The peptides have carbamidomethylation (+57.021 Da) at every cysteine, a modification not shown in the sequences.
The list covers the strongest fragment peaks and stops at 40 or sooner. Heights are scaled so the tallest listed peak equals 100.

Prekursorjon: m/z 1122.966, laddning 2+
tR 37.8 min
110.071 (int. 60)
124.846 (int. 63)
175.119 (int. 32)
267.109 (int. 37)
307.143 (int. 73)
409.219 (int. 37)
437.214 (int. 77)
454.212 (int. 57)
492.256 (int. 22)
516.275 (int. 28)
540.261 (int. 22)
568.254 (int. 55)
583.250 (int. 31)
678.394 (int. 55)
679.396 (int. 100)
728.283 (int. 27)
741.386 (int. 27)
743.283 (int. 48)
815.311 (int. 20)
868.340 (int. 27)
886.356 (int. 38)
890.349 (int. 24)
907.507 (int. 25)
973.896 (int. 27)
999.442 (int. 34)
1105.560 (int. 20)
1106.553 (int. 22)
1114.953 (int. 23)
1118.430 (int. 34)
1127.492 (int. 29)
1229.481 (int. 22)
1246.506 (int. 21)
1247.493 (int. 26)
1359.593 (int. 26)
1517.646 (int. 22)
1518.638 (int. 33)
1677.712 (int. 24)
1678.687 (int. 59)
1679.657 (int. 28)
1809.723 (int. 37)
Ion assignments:
307.143: y2 +CK
454.212: y3 +F
583.250: y4 +E
743.283: y5 +C
890.349: y6 +F
1118.430: y8 +NN
1246.506: y9 +Q
1359.593: y10 +L
1517.646: y12 +SA
437.214: b4
568.254: b5 +M
728.283: b6 +C
815.311: b7 +S
886.356: b8 +A
999.442: b9 +L
1127.492: b10 +Q
1229.481: y9-NH3
868.340: b8-H2O
409.219: a4
540.261: a5
267.109: int EH
110.071: immonium H
1518.638: y12 isotope
Match: AVEHMCSALQNNFCEFCK
Estimated confidence: near certain, 99%
Formula: C93H141N27O30S4; Calculated mass: 2243.9221 Da; Explained intensity: 58%; Backbone bonds with an ion: 12 of 17; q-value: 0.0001; Protein's organism: Bos taurus; Order not fixed by the main ion series: A1-H4, C17-K18

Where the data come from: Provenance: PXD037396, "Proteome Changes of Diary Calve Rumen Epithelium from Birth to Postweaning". The sample was obtained from Bos taurus. The enzyme used for digestion was trypsin. Setup: Q Exactive HF, HCD.